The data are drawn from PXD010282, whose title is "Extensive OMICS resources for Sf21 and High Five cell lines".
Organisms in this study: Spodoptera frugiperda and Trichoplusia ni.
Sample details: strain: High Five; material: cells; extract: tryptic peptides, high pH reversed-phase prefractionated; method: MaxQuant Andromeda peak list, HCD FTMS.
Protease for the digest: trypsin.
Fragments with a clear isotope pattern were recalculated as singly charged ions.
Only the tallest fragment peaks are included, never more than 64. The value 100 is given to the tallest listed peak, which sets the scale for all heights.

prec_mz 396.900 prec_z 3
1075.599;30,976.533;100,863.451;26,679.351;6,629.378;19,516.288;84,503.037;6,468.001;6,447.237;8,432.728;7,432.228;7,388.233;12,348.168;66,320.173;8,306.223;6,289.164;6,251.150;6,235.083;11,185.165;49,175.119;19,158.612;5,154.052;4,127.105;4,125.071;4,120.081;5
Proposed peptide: LVID(-18.01)HIQVNR
Confidence: fairly confident
Mods: dehydration on D4
Theoretical neutral mass: 1187.6775 Da
Matched intensity: 89%
Bonds covered: 8 of 9
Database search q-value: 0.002
Fragment matches: y8 (976.53), y4 (516.29), int(ID(-18.01)H) (348.17), a2 (185.17), y9 (1075.60), y7 (863.45), y5 (629.38), y1 (175.12), y3 (388.23), int(D(-18.01)H) (235.08), int(VID(-18.01)H) (447.24), y7++ isotope (432.73), y7++ (432.23), int(HI) (251.15), y2 (289.16)